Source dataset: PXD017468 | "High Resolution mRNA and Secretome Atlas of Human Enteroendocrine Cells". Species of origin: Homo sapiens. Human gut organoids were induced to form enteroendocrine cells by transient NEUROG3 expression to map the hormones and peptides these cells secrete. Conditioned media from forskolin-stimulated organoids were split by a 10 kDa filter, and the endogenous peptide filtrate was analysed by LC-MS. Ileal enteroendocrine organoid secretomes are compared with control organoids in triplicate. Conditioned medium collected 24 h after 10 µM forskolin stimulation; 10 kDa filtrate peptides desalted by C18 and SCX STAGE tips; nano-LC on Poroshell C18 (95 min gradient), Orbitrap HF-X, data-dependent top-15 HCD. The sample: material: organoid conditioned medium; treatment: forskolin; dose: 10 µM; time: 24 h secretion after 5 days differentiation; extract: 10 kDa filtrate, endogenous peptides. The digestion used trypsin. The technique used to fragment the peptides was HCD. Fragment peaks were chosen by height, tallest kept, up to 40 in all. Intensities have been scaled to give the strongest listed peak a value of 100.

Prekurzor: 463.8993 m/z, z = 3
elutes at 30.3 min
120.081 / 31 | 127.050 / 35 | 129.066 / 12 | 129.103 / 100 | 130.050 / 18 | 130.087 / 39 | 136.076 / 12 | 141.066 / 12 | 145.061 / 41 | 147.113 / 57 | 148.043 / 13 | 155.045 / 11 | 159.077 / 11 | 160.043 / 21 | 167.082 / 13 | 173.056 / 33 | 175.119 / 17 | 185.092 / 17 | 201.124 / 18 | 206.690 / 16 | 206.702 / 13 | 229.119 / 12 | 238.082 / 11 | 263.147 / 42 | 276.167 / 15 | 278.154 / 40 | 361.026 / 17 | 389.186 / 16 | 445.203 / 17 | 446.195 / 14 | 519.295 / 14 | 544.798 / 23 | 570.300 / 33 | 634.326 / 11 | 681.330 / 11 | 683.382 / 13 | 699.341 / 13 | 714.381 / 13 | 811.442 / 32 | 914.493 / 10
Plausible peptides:
- DGEGQRIDIQMK, 99%
PTMs: none; Formula: C56H96N18O21S; Matched intensity: 43%; Cleavages seen: 6 of 11; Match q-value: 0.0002; Source protein: Filamin-B (FLNB, O75369); Species: Homo sapiens; Cleavage: one end was not made by the enzyme
Marked peaks:
120.081 / 31 "n/a" | 127.050 / 35 "n/a" | 129.066 / 12 "n/a" | 129.103 / 100 "y1-H2O+" | 130.050 / 18 "n/a" | 130.087 / 39 "y1-NH3+" | 136.076 / 12 "n/a" | 141.066 / 12 "n/a" | 145.061 / 41 "a2+" | 147.113 / 57 "y1+" | 148.043 / 13 "n/a" | 155.045 / 11 "b2-H2O+" | 159.077 / 11 "n/a" | 160.043 / 21 "n/a" | 167.082 / 13 "n/a" | 173.056 / 33 "b2+" | 175.119 / 17 "n/a" | 185.092 / 17 "n/a" | 201.124 / 18 "n/a" | 206.690 / 16 "n/a" | 206.702 / 13 "n/a" | 229.119 / 12 "n/a" | 238.082 / 11 "n/a" | 263.147 / 42 "n/a" | 276.167 / 15 "n/a" | 278.154 / 40 "y2+" | 361.026 / 17 "n/a" | 389.186 / 16 "y3-NH3+" | 445.203 / 17 "n/a" | 446.195 / 14 "n/a" | 519.295 / 14 "y4+" | 544.798 / 23 "y9++" | 570.300 / 33 "n/a" | 634.326 / 11 "y5+" | 681.330 / 11 "n/a" | 683.382 / 13 "n/a" | 699.341 / 13 "n/a" | 714.381 / 13 "n/a" | 811.442 / 32 "n/a" | 914.493 / 10 "n/a"